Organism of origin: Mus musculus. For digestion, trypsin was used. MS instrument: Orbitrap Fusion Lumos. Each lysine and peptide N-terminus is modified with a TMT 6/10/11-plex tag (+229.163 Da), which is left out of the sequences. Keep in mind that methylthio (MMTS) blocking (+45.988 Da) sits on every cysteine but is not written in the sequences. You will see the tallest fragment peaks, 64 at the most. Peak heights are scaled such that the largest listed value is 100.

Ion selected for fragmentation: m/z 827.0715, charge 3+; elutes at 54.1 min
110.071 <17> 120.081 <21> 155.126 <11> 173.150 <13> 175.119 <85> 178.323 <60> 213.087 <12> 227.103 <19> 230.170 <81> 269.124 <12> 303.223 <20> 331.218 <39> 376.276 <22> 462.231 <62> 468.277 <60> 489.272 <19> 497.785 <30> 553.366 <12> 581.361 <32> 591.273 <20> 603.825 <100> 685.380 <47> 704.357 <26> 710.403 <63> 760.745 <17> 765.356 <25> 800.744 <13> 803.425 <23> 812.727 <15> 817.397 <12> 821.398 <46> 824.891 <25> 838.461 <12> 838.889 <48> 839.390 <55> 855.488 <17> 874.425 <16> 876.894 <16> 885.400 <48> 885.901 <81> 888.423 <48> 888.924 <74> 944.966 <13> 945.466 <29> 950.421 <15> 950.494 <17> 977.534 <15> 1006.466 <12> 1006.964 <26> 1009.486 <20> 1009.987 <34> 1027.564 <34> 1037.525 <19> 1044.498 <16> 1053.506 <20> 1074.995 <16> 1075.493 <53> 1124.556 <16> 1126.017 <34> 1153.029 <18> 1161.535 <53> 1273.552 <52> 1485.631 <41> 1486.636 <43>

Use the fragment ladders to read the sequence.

The precursor's neutral mass is 2478.193 Da, given m/z 827.0715 and charge 3+.

y ladder from the C-terminus, baseline water + proton = 19.018:
y1 175.119: +156.101 = R
y? 462.231: +287.112 = a gap that could be T + W
y? 591.273: +129.042 = E
y? 704.357: +113.084 = L/I
y? 803.425: +99.068 = V
y? 950.494: +147.069 = F
y? 1037.525: +87.031 = S
y? 1124.556: +87.031 = S
y? 1273.552: +148.996 = C(+45.99)
y? 1485.631: +212.079 = a gap that could be D + P
Subtracting the last y ion from MH+: 993.57 = an unresolved gap

b ions: N-terminus first, starting mass one proton (1.007):
b1 331.218: +330.211 = T with the terminal +229.16
b2 468.277: +137.059 = H
b3 581.361: +113.084 = L/I
b4 710.403: +129.042 = E
b5 838.461: +128.058 = Q

Given the precursor mass, the b ion at 838.461 and the y ion at 1485.631 break bonds that are 156.12 apart: R

Sequence with mass gaps: THLEQR(212.079 Da)CSSFVLE(287.112 Da)R. I and L are not distinguished.

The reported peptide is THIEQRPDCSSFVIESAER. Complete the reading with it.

212.079: PD, 212.080 by calculation
287.112: SAE, 287.112 by calculation
Calculated mass 2478.183 Da; observed 2478.193 Da.

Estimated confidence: confident, 99%
Fragment assignments:
b8^2: 603.825
y1: 175.119
whole tag: 230.170
y15^2 isotope: 885.901
b13^2 isotope: 888.924
b4: 710.403
y4: 462.231
b2: 468.277
b12^2 isotope: 839.390
y11: 1273.552
y15^2: 885.400
b13^2: 888.423
b12^2: 838.889
p-17^3: 821.398
y13 isotope: 1486.636
y13: 1485.631
b1: 331.218
b15^2 isotope: 1009.987
b3: 581.361
b6^2: 497.785
b14^2 isotope: 945.466
y6: 704.357
y17^2 isotope: 1006.964
b11^2: 765.356
y7: 803.425
immonium F: 120.081
a1: 303.223
b15^2: 1009.486
y5: 591.273
y9: 1037.525
b6-17^2: 489.272
immonium H: 110.071
y8: 950.494
b16-17^2: 1044.498
y10: 1124.556
y18^2: 1074.995
y15-17^2: 876.894
b6-17: 977.534
b14^2: 944.966
y17^2: 1006.466
b5: 838.461
internal PD: 213.087
a3: 553.366